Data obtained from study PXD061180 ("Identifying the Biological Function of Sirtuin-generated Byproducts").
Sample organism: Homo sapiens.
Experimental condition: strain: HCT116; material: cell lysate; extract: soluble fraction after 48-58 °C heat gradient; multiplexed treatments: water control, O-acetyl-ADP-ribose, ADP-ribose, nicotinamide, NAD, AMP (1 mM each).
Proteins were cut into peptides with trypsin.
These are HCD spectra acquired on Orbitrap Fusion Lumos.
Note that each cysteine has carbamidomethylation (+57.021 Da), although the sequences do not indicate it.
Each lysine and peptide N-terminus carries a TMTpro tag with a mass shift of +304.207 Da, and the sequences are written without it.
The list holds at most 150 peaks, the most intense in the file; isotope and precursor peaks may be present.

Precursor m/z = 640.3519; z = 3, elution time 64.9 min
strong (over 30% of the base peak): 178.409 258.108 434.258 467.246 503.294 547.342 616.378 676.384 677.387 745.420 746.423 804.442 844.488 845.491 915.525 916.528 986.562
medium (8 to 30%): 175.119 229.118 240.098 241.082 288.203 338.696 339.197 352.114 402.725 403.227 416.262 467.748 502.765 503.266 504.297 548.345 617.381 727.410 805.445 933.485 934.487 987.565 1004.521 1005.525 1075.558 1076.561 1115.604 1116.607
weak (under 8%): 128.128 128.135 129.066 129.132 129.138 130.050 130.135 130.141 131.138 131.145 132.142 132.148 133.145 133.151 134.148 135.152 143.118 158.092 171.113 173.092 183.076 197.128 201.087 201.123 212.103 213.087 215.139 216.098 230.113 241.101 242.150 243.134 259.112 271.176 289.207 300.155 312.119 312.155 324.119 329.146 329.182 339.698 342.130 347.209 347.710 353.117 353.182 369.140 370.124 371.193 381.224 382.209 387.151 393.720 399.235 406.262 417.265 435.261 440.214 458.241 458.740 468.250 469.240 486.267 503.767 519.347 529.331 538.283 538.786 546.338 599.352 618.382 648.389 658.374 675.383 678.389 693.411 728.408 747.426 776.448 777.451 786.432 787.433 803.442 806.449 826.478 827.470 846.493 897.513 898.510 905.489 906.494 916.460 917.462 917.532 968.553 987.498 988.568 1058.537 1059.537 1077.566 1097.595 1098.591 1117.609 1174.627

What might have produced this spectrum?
{"EIEQEAAVELSQLR": 0.99}

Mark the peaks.
128.128 = reporter, 128.135 = reporter, 129.132 = reporter, 129.138 = reporter, 130.135 = reporter, 130.141 = reporter, 131.138 = reporter, 131.145 = reporter, 132.142 = reporter, 132.148 = reporter, 133.145 = reporter, 133.151 = reporter, 134.148 = reporter, 135.152 = reporter, 143.118 = int. AV-28, 158.092 = y1-17, 171.113 = int. AV, 173.092 = int. EA-28, 175.119 = y1, 183.076 = int. EA-18, 201.087 = int. EA, 201.123 = int. LS, 215.139 = int. IE-28, 216.098 = int. SQ, 229.118 = int. VE, 230.113 = int. EQ-28, 240.098 = int. EQ-18, 241.101 = int. EQ-18 13C, 242.150 = int. QL, 243.134 = int. IE, 258.108 = int. EQ, 259.112 = int. EQ 13C, 271.176 = y2-17, 288.203 = y2, 289.207 = y2 13C, 300.155 = int. AVE, 329.146 = int. QEA, 329.182 = int. LSQ, 353.182 = int. IEQ-18, 369.140 = int. EQE-18, 371.193 = int. IEQ, 387.151 = int. EQE, 399.235 = y3-17, 406.262 = a1, 416.262 = y3, 417.265 = y3 13C, 434.258 = b1, 435.261 = b1 13C, 458.241 = y12(3+), 486.267 = y4-17, 503.294 = y4, 504.297 = y4 13C, 519.347 = a2, 529.331 = b2-18, 547.342 = b2, 548.345 = b2 13C, 599.352 = y5-17, 616.378 = y5, 617.381 = y5 13C, 618.382 = y5 13C2, 648.389 = a3, 658.374 = b3-18, 676.384 = b3, 677.387 = b3 13C, 678.389 = b3 13C2, 727.410 = y6-18, 728.408 = y6-18 13C, 745.420 = y6, 746.423 = y6 13C, 747.426 = y6 13C2, 776.448 = a4, 777.451 = a4 13C, 786.432 = b4-18, 787.433 = b4-18 13C, 804.442 = b4, 805.445 = b4 13C, 806.449 = b4 13C2, 826.478 = y7-18, 844.488 = y7, 845.491 = y7 13C, 846.493 = y7 13C2, 897.513 = y8-18, 898.510 = y8-18 13C, 905.489 = a5, 906.494 = a5 13C, 915.525 = y8, 916.460 = b5-17, 916.528 = y8 13C, 917.462 = b5-17 13C, 917.532 = y8 13C2, 933.485 = b5, 934.487 = b5 13C, 968.553 = y9-18, 986.562 = y9, 987.498 = b6-17, 987.565 = y9 13C, 988.568 = y9 13C2, 1004.521 = b6, 1005.525 = b6 13C, 1058.537 = b7-17, 1059.537 = b7-17 13C, 1075.558 = b7, 1076.561 = b7 13C, 1077.566 = b7 13C2, 1097.595 = y10-18, 1098.591 = y10-18 13C, 1115.604 = y10, 1116.607 = y10 13C, 1117.609 = y10 13C2, 1174.627 = b8